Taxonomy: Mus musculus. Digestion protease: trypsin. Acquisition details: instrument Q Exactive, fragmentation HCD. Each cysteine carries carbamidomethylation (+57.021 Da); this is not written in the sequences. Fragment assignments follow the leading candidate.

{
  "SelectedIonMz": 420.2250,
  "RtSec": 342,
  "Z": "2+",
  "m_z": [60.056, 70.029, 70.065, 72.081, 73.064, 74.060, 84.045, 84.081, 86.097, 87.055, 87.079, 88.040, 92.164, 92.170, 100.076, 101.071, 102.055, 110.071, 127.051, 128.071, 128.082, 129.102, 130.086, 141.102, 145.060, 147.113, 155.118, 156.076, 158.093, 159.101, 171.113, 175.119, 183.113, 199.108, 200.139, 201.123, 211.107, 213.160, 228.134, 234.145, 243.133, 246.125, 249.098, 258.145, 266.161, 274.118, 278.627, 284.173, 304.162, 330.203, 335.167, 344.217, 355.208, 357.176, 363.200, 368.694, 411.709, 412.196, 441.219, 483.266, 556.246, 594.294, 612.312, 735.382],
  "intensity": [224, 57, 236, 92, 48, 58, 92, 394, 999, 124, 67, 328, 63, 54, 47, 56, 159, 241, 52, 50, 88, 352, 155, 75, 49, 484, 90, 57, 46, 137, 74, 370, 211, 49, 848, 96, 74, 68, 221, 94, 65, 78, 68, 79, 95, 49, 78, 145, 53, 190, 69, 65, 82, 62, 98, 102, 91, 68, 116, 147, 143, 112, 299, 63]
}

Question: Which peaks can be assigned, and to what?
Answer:
- 147.113: y1
- 284.173: y2
- 483.266: y4
- 612.312: y5
- 363.200: y6++
- 228.134: b2
- 357.176: b3
- 129.102: y1-H2O
- 130.086: y1-NH3
- 266.161: y2-H2O
- 594.294: y5-H2O
- 211.107: b2-NH3
- 87.055: a1
- 200.139: a2
- 411.709: parent-NH3++
- 243.133: internal-LE
- 84.045: immonium E-H2O
- 84.081: immonium K-NH3
- 86.097: immonium L/I
- 101.071: immonium Q
- 102.055: immonium E
- 110.071: immonium H

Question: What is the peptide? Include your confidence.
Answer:
#1 NLEAQHK: 98%

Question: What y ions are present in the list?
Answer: y1, y2, y4, y5 and y6.

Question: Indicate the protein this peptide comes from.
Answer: Septin-7 (Septin7, O55131), residues 388 to 394.

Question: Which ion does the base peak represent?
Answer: You are looking at immonium L/I at m/z 86.097, which corresponds to the immonium ion of leucine or isoleucine.

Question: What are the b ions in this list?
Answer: b2 and b3.